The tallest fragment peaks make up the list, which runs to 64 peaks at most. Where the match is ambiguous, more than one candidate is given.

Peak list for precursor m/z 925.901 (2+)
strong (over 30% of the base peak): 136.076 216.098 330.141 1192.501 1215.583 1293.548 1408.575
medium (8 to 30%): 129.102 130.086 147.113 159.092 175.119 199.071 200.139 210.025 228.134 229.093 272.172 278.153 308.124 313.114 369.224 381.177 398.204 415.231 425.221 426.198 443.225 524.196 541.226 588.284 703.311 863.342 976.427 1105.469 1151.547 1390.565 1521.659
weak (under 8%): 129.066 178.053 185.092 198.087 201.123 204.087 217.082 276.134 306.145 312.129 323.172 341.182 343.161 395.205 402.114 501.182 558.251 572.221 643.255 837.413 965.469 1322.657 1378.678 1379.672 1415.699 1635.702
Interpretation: TNNLDTSELC(cam)DYFMK (high, 99%)
Chemical formula: C78H119N19O29S2; Monoisotopic mass: 1849.7863 Da; Share of listed intensity explained: 69%; Bond coverage: 13 of 14; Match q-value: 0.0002; Order not shown by the fragments: T1-N2
Peaks accounted for:
y1-H2O 129.102
y1-NH3 130.086
Imm-Y 136.076
y1 147.113
b2-H2O 198.087
b2-NH3 199.071
internal NL-CO 200.139
b2 216.098
internal DT 217.082
internal NL 228.134
internal NN 229.093
y2 278.153
b3-H2O 312.129
b3-NH3 313.114
b3 330.141
internal NLD 343.161
a4 415.231
y3 425.221
b4-NH3 426.198
b4 443.225
b5-NH3 541.226
b5 558.251
y4 588.284
y5 703.311
y6 863.342
y7 976.427
y8 1105.469
y9 1192.501
y10 1293.548
y11-H2O 1390.565
y11 1408.575
y12 1521.659
y13 1635.702

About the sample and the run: The sample under study is from Porites lobata. Coral host S9 fraction in 6 M urea, centrifuged to remove zooxanthellae; reduced, alkylated, trypsin-digested; nanoLC C18 (5-35% acetonitrile, 90 min) on Q Exactive, top-20 DDA, triplicate injections, QC every 5th injection. Conditions of this sample: material: coral fragment; extract: host S9 post-mitochondrial protein fraction, tryptic digest. The proteins underwent trypsin digestion. MS instrument: Q Exactive | fragmentation: HCD.